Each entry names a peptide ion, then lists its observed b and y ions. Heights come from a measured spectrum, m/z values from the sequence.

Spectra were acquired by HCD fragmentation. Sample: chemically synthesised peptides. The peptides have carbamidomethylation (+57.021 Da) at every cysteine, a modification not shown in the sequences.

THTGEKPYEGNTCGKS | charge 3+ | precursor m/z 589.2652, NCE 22
234.14|2 y2
239.11|53 b2
291.17|2 y3
340.16|8 b3
376.19|2 b7++
397.18|1 b4
451.20|2 y4
457.72|3 b8++
522.24|5 b9++
526.23|3 b5
552.24|2 y5
556.74|10 y10++
607.78|3 b11++
620.78|2 y11++
654.32|4 b6
658.30|3 b12++
666.29|1 y6
685.31|2 y12++
713.82|21 y13++
723.31|7 y7
738.31|5 b13++
764.34|100 y14++
766.83|11 b14++
830.87|2 b15++
852.35|4 y8
1015.41|1 y9
1112.47|4 y10

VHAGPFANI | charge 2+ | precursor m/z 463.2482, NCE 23
132.10|38 y1
231.63|1 b5++
237.13|8 b2
246.14|44 y2
305.16|6 b6++
308.17|5 b3
317.18|6 y3
340.68|37 b7++
365.19|7 b4
397.70|25 b8++
462.25|3 b5
561.30|1 y5
609.31|80 b6
618.32|1 y6
680.35|100 b7
689.36|2 y7
794.39|99 b8

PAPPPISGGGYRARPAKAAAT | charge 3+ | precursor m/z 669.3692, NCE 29
120.07|2 y1
169.10|33 b2
191.10|1 y2
266.15|5 b3
363.20|2 b4
629.36|1 y7
645.36|1 y13++
673.87|3 y14++
717.38|10 y15++
717.39|10 b8
773.93|7 y16++
774.41|3 b9
822.45|100 y17++
870.98|97 y18++
919.51|79 y19++
955.02|13 y20++

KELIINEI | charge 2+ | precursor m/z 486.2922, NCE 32
132.10|84 y1
258.14|30 b2
356.22|14 b6++
371.23|38 b3
375.19|10 y3
420.74|6 b7++
484.31|100 b4
597.40|55 b5
711.44|32 b6
840.48|34 b7

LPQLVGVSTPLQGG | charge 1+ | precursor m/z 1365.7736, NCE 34
211.14|11 b2
261.12|12 y3
339.20|100 b3
374.20|2 y4
452.29|40 b4
471.26|37 y5
551.36|23 b5
572.30|7 y6
608.38|22 b6
707.45|15 b7
794.48|3 b8
895.52|2 b9

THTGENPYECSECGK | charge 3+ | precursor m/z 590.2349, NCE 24
147.11|1 y1
204.13|5 y2
239.11|6 b2
263.62|1 b5++
290.62|1 y5++
320.64|6 b6++
340.16|2 b3
364.16|9 y3
369.16|38 b7++
370.64|11 y6++
397.18|1 b4
435.16|5 y7++
450.70|10 b8++
493.21|7 y4
515.22|12 b9++
516.69|1 y8++
526.23|5 b5
565.22|39 y9++
580.24|20 y5
595.23|3 b10++
638.75|1 b11++
640.27|100 b6
703.27|1 b12++
737.32|6 b7
740.27|50 y6
765.80|1 y13++
783.29|1 b13++
811.80|1 b14++
869.31|73 y7
900.38|8 b8
1029.43|5 b9
1032.38|7 y8
1129.43|2 y9
1189.46|1 b10
1405.53|1 b12

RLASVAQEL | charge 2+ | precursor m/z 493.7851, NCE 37
132.10|40 y1
261.14|3 y2
264.17|1 b5++
270.19|2 b2
299.69|5 b6++
341.23|4 b3
428.26|28 b4
527.33|100 b5
598.37|93 b6
726.43|68 b7
855.47|18 b8

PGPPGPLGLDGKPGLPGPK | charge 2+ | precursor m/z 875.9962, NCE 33
147.11|1 y1
155.08|19 b2
244.17|7 y2
252.13|8 b3
301.19|5 y3
349.19|4 b4
398.24|44 y4
406.21|6 b5
511.32|1 y5
616.35|3 b7
624.87|1 y13++
665.40|21 y7
673.40|4 y14++
677.38|2 b15++
701.91|5 y15++
750.43|13 y16++
786.45|2 b9
793.49|1 y8
798.96|100 y17++
827.47|14 y18++
850.51|12 y9
901.48|4 b10
965.54|6 y10
1078.63|3 y11
1086.59|5 b12
1135.65|7 y12
1240.67|1 b14
1248.73|1 y13
1345.78|6 y14
1353.75|6 b15
1402.81|6 y15
1499.86|16 y16

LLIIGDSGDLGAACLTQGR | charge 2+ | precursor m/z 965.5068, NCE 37
175.12|8 y1
227.18|100 b2
232.14|7 y2
340.26|19 b3
360.20|7 y3
453.34|1 b4
461.25|11 y4
574.33|7 y5
734.36|13 y6
805.40|16 y7
876.44|10 y8
933.46|40 y9
1046.54|38 y10
1161.57|7 y11
1218.59|14 y12
1305.62|26 y13
1420.65|10 y14
1477.67|35 y15
1590.75|12 y16
1703.84|2 y17

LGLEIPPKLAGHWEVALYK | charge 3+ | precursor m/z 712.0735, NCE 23
147.11|4 y1
171.11|2 b2
284.20|6 b3
310.18|1 y2
413.24|21 b4
423.26|1 y3
523.28|2 y8++
526.32|17 b5
587.31|1 y10++
613.87|6 b12++
706.91|2 b13++
722.41|2 y6
771.43|1 b14++
804.95|100 y14++
856.48|4 b16++
861.49|24 y15++
908.49|5 y7
913.02|5 b17++
926.01|19 y16++
982.55|2 y17++
994.55|2 b18++
1011.06|5 y18++

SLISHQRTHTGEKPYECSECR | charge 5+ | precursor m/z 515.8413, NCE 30
175.12|18 y1
201.12|100 b2
335.15|74 y2
356.13|15 y5++
464.19|32 y3
550.71|35 y8++
551.22|73 y4
679.97|36 y16+++
711.25|64 y5
725.65|63 y17+++
754.66|75 y18+++
758.31|35 y12++
840.30|27 y6
1100.41|33 y8

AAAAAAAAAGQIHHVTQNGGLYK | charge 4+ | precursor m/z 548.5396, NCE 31
143.08|100 b2
147.11|19 y1
214.12|83 b3
285.16|45 b4
310.18|9 y2
356.19|28 b5
427.23|17 b6
456.25|5 y12+++
480.28|4 y4
490.26|4 y9++
498.27|10 b7
541.62|6 y15+++
565.30|9 y16+++
588.98|9 y17+++
612.66|4 y18+++
627.32|11 y11++
636.33|10 y19+++
651.35|9 y6
683.86|9 y12++
776.40|27 y14++
811.92|33 y15++
847.44|34 y16++
880.45|11 y8
882.96|22 y17++
918.48|10 y18++
979.52|6 y9
1116.58|7 y10

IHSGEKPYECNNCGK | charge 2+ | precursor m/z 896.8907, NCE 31
147.11|3 y1
204.13|9 y2
251.15|83 b2
338.18|25 b3
364.16|16 y3
395.20|3 b4
478.21|8 y4
521.25|2 b9++
524.25|27 b5
592.25|8 y5
635.27|4 y10++
652.34|32 b6
715.31|4 b12++
728.30|4 y12++
749.39|2 b7
752.28|18 y6
771.82|42 y13++
795.33|7 b13++
823.84|5 b14++
840.35|55 y14++
881.32|11 y7
912.46|7 b8
1041.50|9 b9
1044.39|5 y8
1141.44|100 y9
1201.53|2 b10
1269.54|19 y10
1315.57|6 b11
1398.58|3 y11
1429.62|4 b12
1455.60|15 y12
1542.63|42 y13

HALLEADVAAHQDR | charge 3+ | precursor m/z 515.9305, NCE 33
175.12|30 y1
209.10|83 b2
278.14|39 y4++
282.66|3 b5++
290.15|8 y2
313.65|24 y5++
318.18|6 b6++
322.19|24 b3
349.17|28 y6++
375.69|6 b7++
398.71|25 y7++
418.20|43 y3
425.23|5 b8++
435.27|25 b4
456.22|6 y8++
460.75|2 b9++
491.74|12 y9++
555.26|70 y4
556.26|29 y10++
564.31|36 b5
564.79|1 b11++
612.80|16 y11++
626.30|84 y5
628.82|1 b12++
635.35|19 b6
669.34|15 y12++
686.34|3 b13++
697.34|97 y6
704.86|8 y13++
750.38|100 b7
796.41|20 y7
849.45|16 b8
911.43|18 y8
920.48|7 b9
982.47|21 y9
991.52|5 b10
1111.51|18 y10
1224.60|5 y11